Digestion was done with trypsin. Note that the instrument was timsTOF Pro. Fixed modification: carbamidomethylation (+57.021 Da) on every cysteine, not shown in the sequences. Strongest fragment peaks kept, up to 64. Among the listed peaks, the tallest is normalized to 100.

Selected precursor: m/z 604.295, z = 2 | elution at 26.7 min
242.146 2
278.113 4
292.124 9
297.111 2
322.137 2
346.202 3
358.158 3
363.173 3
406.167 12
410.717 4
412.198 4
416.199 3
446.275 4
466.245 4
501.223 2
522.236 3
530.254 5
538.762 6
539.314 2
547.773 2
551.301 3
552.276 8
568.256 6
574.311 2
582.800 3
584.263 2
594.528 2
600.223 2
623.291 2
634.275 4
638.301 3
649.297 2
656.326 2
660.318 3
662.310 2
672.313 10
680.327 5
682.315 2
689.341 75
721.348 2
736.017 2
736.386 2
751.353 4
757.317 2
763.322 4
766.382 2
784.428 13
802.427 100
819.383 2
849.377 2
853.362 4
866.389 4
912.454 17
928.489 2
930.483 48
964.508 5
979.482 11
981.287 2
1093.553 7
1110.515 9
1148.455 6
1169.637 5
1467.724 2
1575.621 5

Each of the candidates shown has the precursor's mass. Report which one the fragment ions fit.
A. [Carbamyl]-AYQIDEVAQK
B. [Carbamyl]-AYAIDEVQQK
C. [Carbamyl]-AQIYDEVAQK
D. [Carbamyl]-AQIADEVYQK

(A)
A count of matched b and y ions gives 10 for A, 3 for B, 6 for C and 1 for D.

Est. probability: 0.85
What each peak is: 242.146 [int QI], 278.113 [b2+], 346.202 [y3+], 358.158 [int IDE], 406.167 [b3+], 538.762 [y9-NH3++], 574.311 [y5+], 634.275 [b5+], 672.313 [y6-NH3+], 689.341 [y6+], 763.322 [b6+], 784.428 [y7-H2O+], 802.427 [y7+], 912.454 [y8-H2O+], 930.483 [y8+], 1093.553 [y9+]